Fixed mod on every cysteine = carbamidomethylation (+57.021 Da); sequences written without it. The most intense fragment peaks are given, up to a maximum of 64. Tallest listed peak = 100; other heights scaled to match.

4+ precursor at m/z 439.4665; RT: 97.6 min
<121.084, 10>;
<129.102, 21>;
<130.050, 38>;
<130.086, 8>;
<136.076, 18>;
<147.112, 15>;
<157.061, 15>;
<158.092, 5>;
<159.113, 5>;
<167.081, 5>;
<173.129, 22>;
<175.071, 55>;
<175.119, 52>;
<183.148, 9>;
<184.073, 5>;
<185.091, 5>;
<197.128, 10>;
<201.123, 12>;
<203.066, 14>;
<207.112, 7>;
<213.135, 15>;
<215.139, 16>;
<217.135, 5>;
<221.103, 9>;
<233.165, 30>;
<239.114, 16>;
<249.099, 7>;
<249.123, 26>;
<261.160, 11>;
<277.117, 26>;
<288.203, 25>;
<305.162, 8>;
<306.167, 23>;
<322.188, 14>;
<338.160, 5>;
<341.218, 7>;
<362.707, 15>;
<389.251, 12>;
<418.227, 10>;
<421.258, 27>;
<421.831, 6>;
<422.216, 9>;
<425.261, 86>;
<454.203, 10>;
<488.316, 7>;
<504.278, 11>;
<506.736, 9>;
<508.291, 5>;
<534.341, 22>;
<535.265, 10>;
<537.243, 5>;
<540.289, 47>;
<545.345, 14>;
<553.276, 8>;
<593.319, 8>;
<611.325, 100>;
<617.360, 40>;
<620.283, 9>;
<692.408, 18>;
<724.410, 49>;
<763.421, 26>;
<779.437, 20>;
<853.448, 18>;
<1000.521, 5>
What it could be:
1. DSSQHTVFEIADHLR [0.99]
PTMs: none; Formula: C75H115N23O26; Error: -0.8 ppm; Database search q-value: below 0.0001; Precursor neutral mass: 1753.837 Da
Marked peaks: {"y1": 175.119, "y2": 288.203, "y3": 425.261, "y3++": 213.135, "y4": 540.289, "y5": 611.325, "y5++": 306.167, "y6": 724.410, "y6++": 362.707, "y7": 853.448, "y8": 1000.521, "b2": 203.066, "y1-NH3": 158.092, "y5-H2O": 593.319, "y7-H2O++": 418.227, "a2": 175.071, "internal TV-CO": 173.129, "internal TV": 201.123, "internal HT-H2O": 221.103, "internal HT": 239.114, "internal FE-CO": 249.123, "internal FE": 277.117, "internal SQHT": 454.203}

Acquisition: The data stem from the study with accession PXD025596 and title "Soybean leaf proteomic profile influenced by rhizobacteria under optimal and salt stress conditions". The sample analysed here came from Glycine max. Conditions of this sample: material: leaf; setting: growth chamber, vermiculite; time: 28 days after planting. Cleavage enzyme: trypsin. Spectrometer: Q Exactive HF.